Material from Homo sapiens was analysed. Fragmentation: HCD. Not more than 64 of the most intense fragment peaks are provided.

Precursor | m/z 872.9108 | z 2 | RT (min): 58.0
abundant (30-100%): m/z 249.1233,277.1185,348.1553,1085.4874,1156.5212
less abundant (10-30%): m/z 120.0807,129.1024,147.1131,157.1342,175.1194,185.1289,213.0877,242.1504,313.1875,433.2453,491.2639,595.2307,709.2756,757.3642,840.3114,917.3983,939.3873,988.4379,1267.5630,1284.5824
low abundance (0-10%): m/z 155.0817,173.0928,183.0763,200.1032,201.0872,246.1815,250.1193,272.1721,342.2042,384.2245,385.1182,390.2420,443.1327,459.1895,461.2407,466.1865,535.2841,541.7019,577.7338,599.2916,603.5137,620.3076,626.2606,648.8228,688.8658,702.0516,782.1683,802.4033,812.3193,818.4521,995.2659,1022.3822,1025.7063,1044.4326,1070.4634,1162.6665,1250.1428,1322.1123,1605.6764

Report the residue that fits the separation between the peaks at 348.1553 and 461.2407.
The residue mass of leucine or isoleucine (L/I) is 113.0841, which matches the gap of 113.0854.

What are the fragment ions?
F immonium = 120.08; y1-H2O = 129.10; y1 = 147.11; int(AL-CO) = 157.13; int(EA-CO) = 173.09; int(EA-H2O) = 183.08; int(AL) = 185.13; int(QA) = 200.10; int(EA) = 201.09; int(LQ) = 242.15; y2 = 246.18; a2 = 249.12; b2 = 277.12; int(ALQ) = 313.19; b3 = 348.16; int(ALQA) = 384.22; a4 = 433.25; b4 = 461.24; int(PAC(+57.02)H) = 466.19; y4 = 491.26; int(PAC(+57.02)HE) = 595.23; y5 = 620.31; int(PAC(+57.02)HEN) = 709.28; y6 = 757.36; y7 = 917.40; y9 = 1085.49; y10 = 1156.52; y11-NH3 = 1267.56; y11 = 1284.58

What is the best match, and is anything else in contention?
FEALQAPAC(+57.02)HENMVK
Confidence: high, 99%
Also possible: nothing close

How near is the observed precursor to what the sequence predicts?
Against the calculated m/z of 872.9109, the error is -0.1 ppm.

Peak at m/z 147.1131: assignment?
The ion y1 gives the peak at m/z 147.1131; it corresponds to the last residue (K), charge 1+.

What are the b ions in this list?
b2, b3 and b4.